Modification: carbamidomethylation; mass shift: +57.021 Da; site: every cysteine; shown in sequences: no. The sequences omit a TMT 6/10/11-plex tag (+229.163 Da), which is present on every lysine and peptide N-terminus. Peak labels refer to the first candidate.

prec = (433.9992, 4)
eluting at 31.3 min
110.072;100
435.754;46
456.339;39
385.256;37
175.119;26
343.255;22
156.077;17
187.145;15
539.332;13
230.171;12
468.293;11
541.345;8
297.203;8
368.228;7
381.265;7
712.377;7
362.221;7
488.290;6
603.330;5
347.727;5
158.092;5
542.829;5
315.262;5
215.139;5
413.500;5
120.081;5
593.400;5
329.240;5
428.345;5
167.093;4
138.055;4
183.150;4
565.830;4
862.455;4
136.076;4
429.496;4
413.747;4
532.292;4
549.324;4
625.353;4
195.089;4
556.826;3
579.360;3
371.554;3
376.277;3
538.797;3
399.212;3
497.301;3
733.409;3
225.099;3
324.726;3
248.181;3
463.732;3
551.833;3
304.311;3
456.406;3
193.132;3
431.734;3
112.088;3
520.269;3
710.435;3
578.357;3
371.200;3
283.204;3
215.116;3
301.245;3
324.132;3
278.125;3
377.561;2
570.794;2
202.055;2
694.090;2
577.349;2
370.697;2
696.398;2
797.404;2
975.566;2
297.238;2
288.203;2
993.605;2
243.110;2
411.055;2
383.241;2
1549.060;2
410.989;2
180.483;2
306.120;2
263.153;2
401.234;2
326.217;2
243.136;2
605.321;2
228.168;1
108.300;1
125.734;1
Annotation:
  175.119 y1 +R
  288.203 y2 +I
  385.256 y3 +P
  193.132 y3²⁺
  532.292 y4 +M(ox)
  603.330 y5 +A
  370.697 y6²⁺ +H
  797.404 y7 +G
  399.212 y7²⁺
  463.732 y8²⁺ +E
  520.269 y9²⁺ +L
  570.794 y10²⁺ +T
  343.255 b1 +L
  456.339 b2 +L
  593.400 b3 +H
  297.203 b3²⁺
  347.727 b4²⁺ +T
  993.605 b7 +LEG
  497.301 b7²⁺
  565.830 b8²⁺ +H
  377.561 b8³⁺
  401.234 b9³⁺ +A
  158.092 y1-NH3
  368.228 y3-NH3
  468.293 y4-CH4SO
  539.332 y5-CH4SO
  733.409 y7-CH4SO
  862.455 y8-CH4SO
  538.797 y10-CH4SO²⁺
  488.290 b7-H2O²⁺
  556.826 b8-H2O²⁺
  315.262 a1
  428.345 a2
  429.496 p-H2O⁴⁺
  167.093 int(GH-CO)
  187.145 int(TL-CO)
  195.089 int(GH)
  215.139 int(TL)
  243.136 int(LE)
  306.120 int(EGH-H2O)
  324.132 int(EGH)
  110.072 Imm-H
  112.088 Imm-R-NH3
  230.171 tag ion
Sequence: LLHTLEGHAM(ox)PIR
ID confidence: confident
Next best: nothing close
Modifications: oxidation on M10; Molecular formula: C74[13C]4H130N21[15N]O20S; Precursor error: +1.1 ppm; Share of listed intensity explained: 65%; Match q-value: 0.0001; Organism: Rattus norvegicus; Order not shown by the fragments: none

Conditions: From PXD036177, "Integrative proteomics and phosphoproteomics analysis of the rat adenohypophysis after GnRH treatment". Organism: Rattus norvegicus. Protease: trypsin. Which instrument and fragmentation? Q Exactive HF and HCD.